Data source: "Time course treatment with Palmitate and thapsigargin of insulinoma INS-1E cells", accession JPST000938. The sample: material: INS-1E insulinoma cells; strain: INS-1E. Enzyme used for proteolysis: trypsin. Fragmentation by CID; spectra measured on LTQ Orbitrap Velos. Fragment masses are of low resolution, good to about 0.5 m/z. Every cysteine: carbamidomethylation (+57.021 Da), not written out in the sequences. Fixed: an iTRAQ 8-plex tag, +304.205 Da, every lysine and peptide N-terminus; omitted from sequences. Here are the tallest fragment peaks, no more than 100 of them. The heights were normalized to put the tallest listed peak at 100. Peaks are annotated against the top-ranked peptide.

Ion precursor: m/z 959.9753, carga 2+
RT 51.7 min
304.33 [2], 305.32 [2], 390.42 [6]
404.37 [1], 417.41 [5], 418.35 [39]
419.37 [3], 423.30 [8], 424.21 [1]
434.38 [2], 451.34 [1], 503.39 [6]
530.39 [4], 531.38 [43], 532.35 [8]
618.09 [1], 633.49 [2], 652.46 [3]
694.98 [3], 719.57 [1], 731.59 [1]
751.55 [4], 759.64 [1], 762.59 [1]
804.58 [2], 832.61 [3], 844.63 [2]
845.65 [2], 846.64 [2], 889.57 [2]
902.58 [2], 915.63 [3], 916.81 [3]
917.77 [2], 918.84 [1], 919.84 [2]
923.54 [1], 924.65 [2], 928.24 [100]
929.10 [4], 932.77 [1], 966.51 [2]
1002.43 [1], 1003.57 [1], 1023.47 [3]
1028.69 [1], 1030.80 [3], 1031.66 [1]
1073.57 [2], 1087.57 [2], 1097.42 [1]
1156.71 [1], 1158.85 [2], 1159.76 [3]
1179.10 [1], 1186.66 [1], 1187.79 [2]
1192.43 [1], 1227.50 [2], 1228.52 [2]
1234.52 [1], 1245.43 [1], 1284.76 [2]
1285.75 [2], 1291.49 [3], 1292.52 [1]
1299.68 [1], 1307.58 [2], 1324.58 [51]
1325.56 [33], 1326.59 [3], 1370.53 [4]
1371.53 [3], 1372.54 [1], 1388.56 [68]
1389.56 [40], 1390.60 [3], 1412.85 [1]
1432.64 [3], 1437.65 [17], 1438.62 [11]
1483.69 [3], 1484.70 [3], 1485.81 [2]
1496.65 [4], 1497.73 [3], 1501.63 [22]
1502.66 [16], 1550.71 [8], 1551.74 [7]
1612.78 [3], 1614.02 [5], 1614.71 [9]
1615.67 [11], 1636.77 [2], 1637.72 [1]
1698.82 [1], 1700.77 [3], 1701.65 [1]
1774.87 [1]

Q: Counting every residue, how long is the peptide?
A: 14 amino acid residues.

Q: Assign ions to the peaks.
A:
- a1, 390.42
- b1, 418.35
- b1 13C, 419.37
- y3, 423.30
- y3 13C, 424.21
- a2, 503.39
- b2, 531.38
- b2 13C, 532.35
- y6, 652.46
- y12^2, 694.98
- y13^2, 751.55
- b5, 832.61
- y9, 1087.57
- y11, 1291.49
- y11 13C, 1292.52
- b9, 1324.58
- b9 13C, 1325.56
- y12-18, 1370.53
- y12, 1388.56
- y12 13C, 1389.56
- y13-18, 1483.69
- y13-17, 1484.70
- y13-17 13C, 1485.81
- b11, 1496.65
- b11 13C, 1497.73
- y13, 1501.63
- y13 13C, 1502.66
- a12, 1615.67

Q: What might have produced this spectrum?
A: IIPGFM[Oxidation]CQGGDFTR
Conf.: high